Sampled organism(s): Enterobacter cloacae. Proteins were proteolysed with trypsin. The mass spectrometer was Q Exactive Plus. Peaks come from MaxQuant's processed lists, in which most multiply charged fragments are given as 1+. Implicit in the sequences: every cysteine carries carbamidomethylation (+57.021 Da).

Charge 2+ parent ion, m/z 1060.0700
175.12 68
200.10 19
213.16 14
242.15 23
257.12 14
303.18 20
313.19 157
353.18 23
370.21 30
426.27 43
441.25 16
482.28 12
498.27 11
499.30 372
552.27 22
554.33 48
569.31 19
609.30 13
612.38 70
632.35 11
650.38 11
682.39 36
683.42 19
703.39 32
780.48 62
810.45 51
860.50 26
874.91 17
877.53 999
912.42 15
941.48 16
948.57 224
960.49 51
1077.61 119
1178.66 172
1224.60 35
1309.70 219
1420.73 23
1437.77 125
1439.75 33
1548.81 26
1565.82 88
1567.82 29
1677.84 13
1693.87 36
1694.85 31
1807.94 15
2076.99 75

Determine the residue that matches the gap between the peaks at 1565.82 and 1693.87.
The residue matching the gap of 128.05 is glutamine (Q), residue mass 128.06.

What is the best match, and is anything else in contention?
- IAQLQQQMTEAPPALPVQR [99%]

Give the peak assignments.
175.12 is y1, 303.18 is y2, 499.30 is y4, 612.38 is y5, 683.42 is y6, 780.48 is y7, 877.53 is y8, 948.57 is y9, 1077.61 is y10, 1178.66 is y11, 1309.70 is y12, 1437.77 is y13, 1565.82 is y14, 1693.87 is y15, 313.19 is b3, 426.27 is b4, 554.33 is b5, 682.39 is b6, 810.45 is b7, 941.48 is b8, 482.28 is y4-NH3, 860.50 is y8-NH3, 1420.73 is y13-NH3, 1224.60 is b11-H2O, 200.10 is int(AQ), 242.15 is int(QL), 257.12 is int(QQ), 370.21 is int(QLQ), 441.25 is int(AQLQ), 498.27 is int(QLQQ)

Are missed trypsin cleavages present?
No missed cleavages.

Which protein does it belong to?
Anthranilate synthase component 1 (trpE, A0A144SM94), residues 212 to 230; it is shared, with other genes numbering 3.

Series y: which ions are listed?
y1, y2, y4, y5, y6, y7, y8, y9, y10, y11, y12, y13, y14 and y15.